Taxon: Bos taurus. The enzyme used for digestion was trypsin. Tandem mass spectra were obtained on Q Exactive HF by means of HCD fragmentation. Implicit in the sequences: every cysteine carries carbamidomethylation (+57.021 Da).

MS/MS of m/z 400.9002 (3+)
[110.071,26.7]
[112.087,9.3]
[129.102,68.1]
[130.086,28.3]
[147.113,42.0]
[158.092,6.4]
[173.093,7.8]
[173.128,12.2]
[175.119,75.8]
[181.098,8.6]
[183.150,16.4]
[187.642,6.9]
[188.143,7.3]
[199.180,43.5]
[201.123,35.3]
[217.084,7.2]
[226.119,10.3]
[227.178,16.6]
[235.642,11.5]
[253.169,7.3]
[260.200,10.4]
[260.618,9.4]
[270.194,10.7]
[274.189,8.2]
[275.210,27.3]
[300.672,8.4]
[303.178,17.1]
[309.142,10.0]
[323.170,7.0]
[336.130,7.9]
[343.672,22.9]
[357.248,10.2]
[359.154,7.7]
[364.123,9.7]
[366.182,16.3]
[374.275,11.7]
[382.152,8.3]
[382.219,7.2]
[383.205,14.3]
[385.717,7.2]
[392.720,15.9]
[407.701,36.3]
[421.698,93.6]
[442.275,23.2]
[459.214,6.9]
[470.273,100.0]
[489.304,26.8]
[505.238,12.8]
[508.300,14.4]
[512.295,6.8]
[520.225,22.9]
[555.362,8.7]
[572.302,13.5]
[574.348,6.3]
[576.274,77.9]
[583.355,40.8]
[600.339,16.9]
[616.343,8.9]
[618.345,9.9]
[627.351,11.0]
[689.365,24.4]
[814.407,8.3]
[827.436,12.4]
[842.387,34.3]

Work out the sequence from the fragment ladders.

Precursor m/z 400.9002 at 3+ works out to 1199.679 Da neutral mass.

For the y series, read from the C-terminus and start from water plus a proton (19.018):
y1 147.113: +128.095 = K
y2 275.210: +128.097 = K
y3 374.275: +99.065 = V
y4 489.304: +115.029 = maybe D
y5 618.345: +129.041 = E
Remainder from the last y ion to MH+: 582.34 = a stretch of undetermined residues

Beginning at a proton (1.007), read the b ions from the N-terminus:
b2 270.194: +269.187 = possibly L/I + R (order not shown)
b4 470.273: +200.079 = possibly A + E (order not shown)
b5 583.355: +113.082 = L/I
b7 827.436: +244.081 = possibly D + E, or M(+15.99) + P (order not shown)
The whole peptide (MH+ - H2O) lies 355.24 above the last b ion, matching a stretch of undetermined residues

These singly charged ions give only part of the sequence: [269.187 Da][200.079 Da]LE[115.029 Da]VKK. Each L may be isoleucine.

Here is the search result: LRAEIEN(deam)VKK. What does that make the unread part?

269.187 Da is LR, whose residues add up to 269.185.
200.079 Da is AE, whose residues add up to 200.080.
115.029 Da is N(deam), whose residues add up to 115.027.
Calculated mass 1199.687 Da; observed 1199.679 Da.

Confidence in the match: very high
Marked peaks: 112.087 [Imm-R-NH3], 129.102 [y1-H2O], 130.086 [y1-NH3], 147.113 [y1], 187.642 [y3++], 235.642 [b4++], 253.169 [b2-NH3], 270.194 [b2], 275.210 [y2], 300.672 [y5-H2O++], 357.248 [y3-NH3], 374.275 [y3], 442.275 [a4], 470.273 [b4], 489.304 [y4], 555.362 [a5], 583.355 [b5], 600.339 [y5-H2O], 618.345 [y5], 827.436 [b7]